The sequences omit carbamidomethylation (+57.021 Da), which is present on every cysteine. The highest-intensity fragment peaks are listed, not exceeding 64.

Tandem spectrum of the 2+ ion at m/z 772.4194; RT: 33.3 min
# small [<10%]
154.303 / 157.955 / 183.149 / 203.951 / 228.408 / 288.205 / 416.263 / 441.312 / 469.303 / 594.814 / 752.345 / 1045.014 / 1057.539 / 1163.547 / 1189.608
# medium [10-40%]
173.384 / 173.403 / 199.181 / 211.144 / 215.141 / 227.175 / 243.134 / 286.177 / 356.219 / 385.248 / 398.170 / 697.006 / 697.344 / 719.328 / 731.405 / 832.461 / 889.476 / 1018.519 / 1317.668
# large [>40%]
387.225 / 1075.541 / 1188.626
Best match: ILEIGEGTSEVQRL - almost certain, 99%
Calculated mass: 1542.8253 Da
Explained intensity: 55%
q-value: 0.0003
Protein match: Acyl-CoA dehydrogenase (mmgC1, A0A0D8FYY9)
Protein's organism: Ferrimicrobium acidiphilum
Residues whose order the peaks leave open: S9-V11, R13-L14
Peak identities: 199.181 a2 | 215.141 int(LE-CO) | 227.175 b2 | 243.134 int(LE) | 288.205 y2 | 356.219 b3 | 416.263 y3 | 469.303 b4 | 594.814 y11++ | 731.405 y6 | 832.461 y7 | 889.476 y8 | 1018.519 y9 | 1057.539 y10-H2O | 1075.541 y10 | 1188.626 y11 | 1317.668 y12

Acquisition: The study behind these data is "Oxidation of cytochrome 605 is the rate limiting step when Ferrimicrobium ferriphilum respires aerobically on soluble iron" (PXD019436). The sample derives from Ferrimicrobium acidiphilum DSM 19497. The digesting enzyme was trypsin. Instrument used: Orbitrap Fusion. Fragmentation used: HCD.